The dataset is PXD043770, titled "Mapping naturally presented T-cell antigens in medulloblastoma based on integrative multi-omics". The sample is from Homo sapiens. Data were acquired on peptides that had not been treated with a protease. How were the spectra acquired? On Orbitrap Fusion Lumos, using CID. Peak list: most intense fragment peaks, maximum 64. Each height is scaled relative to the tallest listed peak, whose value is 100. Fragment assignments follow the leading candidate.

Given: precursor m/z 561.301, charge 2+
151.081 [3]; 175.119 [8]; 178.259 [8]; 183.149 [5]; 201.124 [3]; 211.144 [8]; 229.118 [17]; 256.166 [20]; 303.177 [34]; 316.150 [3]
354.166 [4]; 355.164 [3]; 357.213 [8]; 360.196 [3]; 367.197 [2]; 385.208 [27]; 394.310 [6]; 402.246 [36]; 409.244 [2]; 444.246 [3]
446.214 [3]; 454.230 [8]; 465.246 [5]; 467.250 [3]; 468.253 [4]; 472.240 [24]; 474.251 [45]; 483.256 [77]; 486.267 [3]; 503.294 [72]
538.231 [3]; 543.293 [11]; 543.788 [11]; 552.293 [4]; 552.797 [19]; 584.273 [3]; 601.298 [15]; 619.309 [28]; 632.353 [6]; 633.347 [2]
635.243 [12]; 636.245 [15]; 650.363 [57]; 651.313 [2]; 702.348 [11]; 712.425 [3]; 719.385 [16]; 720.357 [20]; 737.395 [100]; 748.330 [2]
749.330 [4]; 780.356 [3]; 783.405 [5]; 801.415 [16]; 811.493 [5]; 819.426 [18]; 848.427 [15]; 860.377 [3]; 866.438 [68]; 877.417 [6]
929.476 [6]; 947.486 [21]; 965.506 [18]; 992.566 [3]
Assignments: 175.119 is y1+ +R, 303.177 is y2+ +Q, 402.246 is y3+ +V, 503.294 is y4+ +T, 650.363 is y5+ +F, 737.395 is y6+ +S, 866.438 is y7+ +E, 965.506 is y8+ +V, 483.256 is y8++, 256.166 is b3+ +GVV, 385.208 is b4+ +E, 472.240 is b5+ +S, 619.309 is b6+ +F, 720.357 is b7+ +T, 819.426 is b8+ +V, 947.486 is b9+ +Q, 486.267 is y4-NH3+, 632.353 is y5-H2O+, 719.385 is y6-H2O+, 360.196 is y6-H2O++, 848.427 is y7-H2O+, 474.251 is y8-H2O++, 367.197 is b4-H2O+, 454.230 is b5-H2O+, 601.298 is b6-H2O+, 702.348 is b7-H2O+, 801.415 is b8-H2O+, 929.476 is b9-H2O+, 357.213 is a4+, 444.246 is a5+, 552.293 is parent-H2O++, 201.124 is internal TV, 229.118 is internal VE, 316.150 is internal VES
Matches:
#1 GVVESFTVQR	99%
Modifications: none
Calculated monoisotopic mass: 1120.5877 Da
Share of listed intensity explained: 83%
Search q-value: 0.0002
Residues whose order the peaks leave open: G1-V2